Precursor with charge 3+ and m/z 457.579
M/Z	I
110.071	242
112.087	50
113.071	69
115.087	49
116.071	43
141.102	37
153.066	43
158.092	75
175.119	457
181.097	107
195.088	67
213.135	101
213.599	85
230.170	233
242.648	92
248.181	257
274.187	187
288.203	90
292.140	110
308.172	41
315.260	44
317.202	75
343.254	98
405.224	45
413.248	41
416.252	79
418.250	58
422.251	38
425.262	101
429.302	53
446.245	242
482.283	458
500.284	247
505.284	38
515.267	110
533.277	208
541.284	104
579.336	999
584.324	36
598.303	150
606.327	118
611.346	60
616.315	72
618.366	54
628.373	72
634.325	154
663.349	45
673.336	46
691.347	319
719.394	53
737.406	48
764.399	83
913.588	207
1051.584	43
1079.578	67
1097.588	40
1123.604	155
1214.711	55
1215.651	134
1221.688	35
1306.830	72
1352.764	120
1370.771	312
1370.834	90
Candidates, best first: {"(tmt)-SESTGTPGHLR": 0.99}
Modified residues: a TMT 6/10/11-plex tag on the N-terminus
Elemental formula: C54[13C]4H96N17[15N]O20
Theoretical neutral mass: 1369.7153 Da
Matched intensity: 57%
Bond coverage: 10 of 10
Protein match: Oxidation resistance protein 1 (OXR1, Q8N573)
Protein positions: 386-396
Labelled peaks:
y5 579.336
y4 482.283
y1 175.119
b5 691.347
imm. H 110.071
b2 446.245
tag ion 230.170
b3 533.277
b4 634.325
a4 606.327
b3-H2O 515.267
int PGH 292.140
y3^2 213.135
y3 425.262
y2 288.203
y1-NH3 158.092
b1 317.202
b4-H2O 616.315
int GH 195.088
a2 418.250
y7-H2O 719.394
imm. R-NH3 112.087
y7 737.406
b5-H2O 673.336
a5 663.349
int PGHL 405.224
int GHL 308.172
a3 505.284

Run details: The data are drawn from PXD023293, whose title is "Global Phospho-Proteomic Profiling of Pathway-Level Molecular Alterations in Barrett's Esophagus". The biological source of the sample is Homo sapiens. Pilot study mapping proteome and phosphoproteome changes in Barrett's esophagus lesions versus paired adjacent normal squamous tissue and biopsies from non-Barrett's patients. Two cohorts of ten biopsies each (discovery, deeply fractionated; validation, shallow) were TMT-multiplexed, with phosphopeptide enrichment. Digestion was done with trypsin. MS/MS acquired on Q Exactive HF-X. Note that fragments of known charge are reported as if singly charged.